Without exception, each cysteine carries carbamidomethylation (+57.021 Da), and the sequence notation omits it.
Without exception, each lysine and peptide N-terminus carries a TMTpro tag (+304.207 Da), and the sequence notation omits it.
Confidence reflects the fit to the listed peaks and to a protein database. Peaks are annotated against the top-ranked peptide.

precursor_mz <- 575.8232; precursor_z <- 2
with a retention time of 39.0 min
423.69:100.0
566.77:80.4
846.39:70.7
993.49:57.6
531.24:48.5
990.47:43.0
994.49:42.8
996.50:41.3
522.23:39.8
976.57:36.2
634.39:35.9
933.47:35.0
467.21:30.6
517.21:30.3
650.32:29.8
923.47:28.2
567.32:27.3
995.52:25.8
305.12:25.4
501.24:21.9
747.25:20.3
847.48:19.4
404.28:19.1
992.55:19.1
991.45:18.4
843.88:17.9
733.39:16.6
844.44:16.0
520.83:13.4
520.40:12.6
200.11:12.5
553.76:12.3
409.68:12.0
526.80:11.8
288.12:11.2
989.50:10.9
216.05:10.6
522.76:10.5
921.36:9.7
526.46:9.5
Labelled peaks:
404.28: b1
517.21: y4
566.77: precursor-H2O^2
634.39: b3
733.39: b4
747.25: y6
976.57: b6
Candidate peptides: {"VTEVNER": "99%"}
Chemical formula: C42[13C]7H84N12[15N]2O17 | Theoretical neutral mass: 1149.6314 Da | Explained intensity: 21% | Cleavages seen: 4 of 6 | From protein: D-amino-acid oxidase (KY5_6952c, A0A291QJI0) | Taxon: Streptomyces formicae | Measured neutral mass: 1149.632 Da

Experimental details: Sample source (organism): Streptomyces formicae. Recorded for this sample: material: whole-cell biomass; medium: SFM agar; time: 5 days growth. The proteins were cleaved with trypsin. Fragment spectra were generated by CID and measured on Orbitrap Eclipse. Fragment masses are of low resolution, good to about 0.5 m/z.